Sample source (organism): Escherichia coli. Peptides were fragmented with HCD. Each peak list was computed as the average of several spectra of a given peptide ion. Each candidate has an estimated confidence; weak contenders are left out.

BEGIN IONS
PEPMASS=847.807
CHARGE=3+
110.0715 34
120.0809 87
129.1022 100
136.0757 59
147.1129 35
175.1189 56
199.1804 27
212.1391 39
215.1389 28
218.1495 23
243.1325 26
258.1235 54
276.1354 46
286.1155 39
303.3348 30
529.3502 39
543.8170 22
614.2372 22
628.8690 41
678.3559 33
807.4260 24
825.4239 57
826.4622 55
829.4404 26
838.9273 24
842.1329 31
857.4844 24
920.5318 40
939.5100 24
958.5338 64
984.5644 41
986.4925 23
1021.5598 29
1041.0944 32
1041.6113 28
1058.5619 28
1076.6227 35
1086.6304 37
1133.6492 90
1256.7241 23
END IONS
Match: M[Oxidation]KNALQELIIDGIKTNVDLQIR
Match confidence: 0.99
Modifications: oxidation on M1
Fragment annotation:
- y20(2+), 1133.6492
- y8, 958.5338
- y1, 175.1189
- b2-H2O, 258.1235
- b2, 276.1354
- y11(2+), 628.8690
- y17(2+), 984.5644
- y16(2+), 920.5318
- b2-CH4SO, 212.1391
- y4, 529.3502
- y9, 1086.6304
- y19(2+), 1076.6227
- y18(2+), 1041.0944
- precursor-NH3(3+), 842.1329
- y18(2+) isotope, 1041.6113
- int. EL-CO, 215.1389
- int. EL, 243.1325
- y7, 857.4844
- y11, 1256.7241
- y9(2+), 543.8170